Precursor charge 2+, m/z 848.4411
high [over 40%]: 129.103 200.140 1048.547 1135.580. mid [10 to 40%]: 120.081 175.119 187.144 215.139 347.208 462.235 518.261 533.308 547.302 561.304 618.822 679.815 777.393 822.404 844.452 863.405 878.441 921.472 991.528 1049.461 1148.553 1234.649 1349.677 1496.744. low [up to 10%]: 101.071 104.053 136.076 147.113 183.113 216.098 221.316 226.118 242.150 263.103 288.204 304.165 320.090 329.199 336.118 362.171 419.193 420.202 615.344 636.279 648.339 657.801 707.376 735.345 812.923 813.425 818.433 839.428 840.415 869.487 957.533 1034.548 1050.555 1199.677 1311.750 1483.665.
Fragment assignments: 175.119 y1 +R; 288.204 y2 +L; 547.302 y4 +QM; 777.393 y6 +TE; 878.441 y7 +T; 991.528 y8 +L; 1048.547 y9 +G; 1135.580 y10 +S; 1234.649 y11 +V; 1349.677 y12 +D; 1496.744 y13 +F; 812.923 y14++ +K; 200.140 b2 +AK; 347.208 b3 +F; 462.235 b4 +D; 561.304 b5 +V; 648.339 b6 +S; 183.113 b2-NH3; 329.199 b3-H2O; 533.308 a5; 187.144 internal LT-CO; 215.139 internal LT; 263.103 internal FD; 362.171 internal FDV; 101.071 immonium Q; 104.053 immonium M; 120.081 immonium F; 813.425 y14++ iso1
Best hit: AKFDVSGLTTEQMLR - 99%
Mods: none
Precursor mass error: +0.9 ppm
Matched intensity: 56%
Backbone bonds with an ion: 12 of 14
Order taken from the database: T10-E11, Q12-M13

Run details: The sample is from Homo sapiens. The protease used was trypsin. Note that fragmentation was by HCD.